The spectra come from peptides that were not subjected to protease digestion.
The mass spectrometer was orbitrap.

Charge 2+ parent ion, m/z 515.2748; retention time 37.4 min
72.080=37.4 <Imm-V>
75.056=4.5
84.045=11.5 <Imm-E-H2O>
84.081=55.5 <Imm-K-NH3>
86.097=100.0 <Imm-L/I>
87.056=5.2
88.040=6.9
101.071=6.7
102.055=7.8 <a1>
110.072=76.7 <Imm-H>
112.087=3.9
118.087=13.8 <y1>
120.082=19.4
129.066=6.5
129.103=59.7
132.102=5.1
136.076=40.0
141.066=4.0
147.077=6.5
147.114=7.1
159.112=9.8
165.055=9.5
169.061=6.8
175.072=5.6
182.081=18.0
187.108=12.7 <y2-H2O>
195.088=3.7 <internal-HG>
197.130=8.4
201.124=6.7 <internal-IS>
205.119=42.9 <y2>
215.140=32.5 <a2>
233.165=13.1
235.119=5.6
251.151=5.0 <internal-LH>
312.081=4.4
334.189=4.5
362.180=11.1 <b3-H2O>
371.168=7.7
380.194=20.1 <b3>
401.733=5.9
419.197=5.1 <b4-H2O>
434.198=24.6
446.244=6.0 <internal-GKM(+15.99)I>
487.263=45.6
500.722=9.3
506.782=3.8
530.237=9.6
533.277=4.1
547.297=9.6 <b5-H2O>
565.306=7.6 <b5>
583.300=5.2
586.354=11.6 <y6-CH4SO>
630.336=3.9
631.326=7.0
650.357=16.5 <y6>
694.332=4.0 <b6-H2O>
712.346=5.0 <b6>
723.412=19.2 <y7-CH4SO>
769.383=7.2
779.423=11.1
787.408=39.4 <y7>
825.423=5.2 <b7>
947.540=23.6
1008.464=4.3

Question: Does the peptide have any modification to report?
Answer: Yes. Modification entry: oxidation on M6.

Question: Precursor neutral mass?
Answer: (m/z − 1.00728) × 2 = 1028.535 Da.

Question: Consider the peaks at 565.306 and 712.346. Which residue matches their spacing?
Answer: Taking the difference yields 147.040, in agreement with methionine (M) with oxidation, residue mass 147.035.

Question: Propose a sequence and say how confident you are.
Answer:
#1 ELHGKM(+15.99)ISV (near certain, 99%)

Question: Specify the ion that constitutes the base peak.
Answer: m/z 86.097 is identified as Imm-L/I, representing the immonium ion of leucine or isoleucine.